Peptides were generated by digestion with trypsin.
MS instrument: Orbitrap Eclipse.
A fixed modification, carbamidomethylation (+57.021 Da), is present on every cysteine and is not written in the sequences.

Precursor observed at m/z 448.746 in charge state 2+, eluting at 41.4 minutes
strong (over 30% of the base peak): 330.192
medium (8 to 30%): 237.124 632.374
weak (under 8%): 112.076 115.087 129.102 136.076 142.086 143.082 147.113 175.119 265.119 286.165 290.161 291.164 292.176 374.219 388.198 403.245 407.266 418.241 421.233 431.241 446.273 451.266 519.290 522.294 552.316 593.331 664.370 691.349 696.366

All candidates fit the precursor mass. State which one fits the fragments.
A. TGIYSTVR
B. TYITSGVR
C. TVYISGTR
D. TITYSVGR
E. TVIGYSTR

Final answer: B, TYITSGVR. Matches (b and y ions) = 1 for A, 5 for B, 2 for C, 2 for D and 2 for E.

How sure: very high, 99%
Peak identities: immonium Y (136.076); y1 (175.119); a2 (237.124); b2 (265.119); y4 (418.241); y5 (519.290); y6 (632.374)